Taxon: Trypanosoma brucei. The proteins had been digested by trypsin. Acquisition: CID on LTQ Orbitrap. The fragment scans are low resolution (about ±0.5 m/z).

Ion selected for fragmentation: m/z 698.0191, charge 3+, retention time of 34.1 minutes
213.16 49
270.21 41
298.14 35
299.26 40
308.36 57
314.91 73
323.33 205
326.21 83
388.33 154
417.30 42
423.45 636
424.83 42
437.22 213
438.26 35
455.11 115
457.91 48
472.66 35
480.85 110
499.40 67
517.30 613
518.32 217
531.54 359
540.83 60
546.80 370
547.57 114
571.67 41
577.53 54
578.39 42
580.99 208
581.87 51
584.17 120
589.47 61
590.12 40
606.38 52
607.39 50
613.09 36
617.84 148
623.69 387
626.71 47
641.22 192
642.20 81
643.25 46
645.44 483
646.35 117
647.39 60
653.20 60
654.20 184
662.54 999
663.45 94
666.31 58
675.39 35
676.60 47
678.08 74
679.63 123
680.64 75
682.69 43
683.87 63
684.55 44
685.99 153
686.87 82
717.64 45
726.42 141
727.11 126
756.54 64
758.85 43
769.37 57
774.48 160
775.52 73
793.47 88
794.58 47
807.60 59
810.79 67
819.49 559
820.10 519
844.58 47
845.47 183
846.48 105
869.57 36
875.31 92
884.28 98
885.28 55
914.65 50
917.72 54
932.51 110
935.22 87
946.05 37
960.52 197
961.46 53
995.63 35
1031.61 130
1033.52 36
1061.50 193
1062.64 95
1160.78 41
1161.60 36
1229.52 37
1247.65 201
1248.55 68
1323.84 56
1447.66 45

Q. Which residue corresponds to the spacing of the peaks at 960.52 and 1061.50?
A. Gap 100.98: threonine (T), residue mass 101.05.

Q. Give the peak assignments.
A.
298.14 a3+
323.33 y5++
326.21 b3+
388.33 y3+
423.45 y7++
437.22 b4-H2O+
480.85 y8++
499.40 y4-H2O+
517.30 y4+
518.32 y4+ M+1
531.54 y9++
546.80 y13+++
580.99 y10++
623.69 y15+++
641.22 b5+
642.20 b5+ M+1
645.44 y5+
646.35 y5+ M+1
662.54 y11++
726.42 y12++
756.54 y6-H2O+
769.37 b6+
774.48 y6+
775.52 y6+ M+1
819.49 y13++
845.47 y7+
846.48 y7+ M+1
884.28 y14++
932.51 b7+
960.52 y8+
961.46 y8+ M+1
1031.61 b8+
1061.50 y9+
1062.64 y9+ M+1
1160.78 y10+
1161.60 y10+ M+1
1247.65 b10+
1248.55 b10+ M+1
1323.84 y11+
1447.66 b12+

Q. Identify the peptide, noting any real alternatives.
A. [Gln->pyro-Glu]-QLTEWKYVTDAEKENVR 99%

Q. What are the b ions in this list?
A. b3, b5, b6, b7, b8, b10 and b12.